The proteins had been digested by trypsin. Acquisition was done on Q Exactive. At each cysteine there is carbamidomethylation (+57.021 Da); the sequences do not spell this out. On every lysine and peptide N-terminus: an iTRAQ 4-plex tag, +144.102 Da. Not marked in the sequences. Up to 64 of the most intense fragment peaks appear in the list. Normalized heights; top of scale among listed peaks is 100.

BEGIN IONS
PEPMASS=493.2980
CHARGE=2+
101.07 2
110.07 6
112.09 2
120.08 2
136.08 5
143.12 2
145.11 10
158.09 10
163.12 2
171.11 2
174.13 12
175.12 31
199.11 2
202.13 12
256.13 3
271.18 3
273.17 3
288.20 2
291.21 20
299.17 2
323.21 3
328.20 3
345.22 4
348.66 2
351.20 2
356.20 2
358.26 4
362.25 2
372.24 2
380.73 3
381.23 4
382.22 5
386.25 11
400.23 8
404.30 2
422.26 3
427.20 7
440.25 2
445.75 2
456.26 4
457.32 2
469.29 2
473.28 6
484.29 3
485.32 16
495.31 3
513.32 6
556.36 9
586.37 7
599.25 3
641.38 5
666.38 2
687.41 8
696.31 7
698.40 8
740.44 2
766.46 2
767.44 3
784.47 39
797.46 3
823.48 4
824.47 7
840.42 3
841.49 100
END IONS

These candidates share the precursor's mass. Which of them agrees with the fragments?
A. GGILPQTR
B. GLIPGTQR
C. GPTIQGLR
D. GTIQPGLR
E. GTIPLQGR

Selected: C, GPTIQGLR.

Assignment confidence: 99%
Fragment assignments:
784.47	y7
175.12	y1
485.32	a4
174.13	a1
202.13	b1
158.09	y1-NH3
145.11	whole tag
698.40	b6
687.41	y6
400.23	b3
586.37	y5
473.28	y4
513.32	b4
382.22	b3-H2O
641.38	b5
456.26	y4-NH3
345.22	y3
328.20	y3-NH3
271.18	y2-NH3
495.31	b4-H2O
484.29	parent-H2O^2
767.44	y7-NH3
766.46	y7-H2O
372.24	a3
299.17	internal-IQG
171.11	internal-GL
199.11	internal-PT
288.20	y2
112.09	Imm-R-NH3
143.12	internal-GL-CO
440.25	internal-PTIQ
101.07	Imm-Q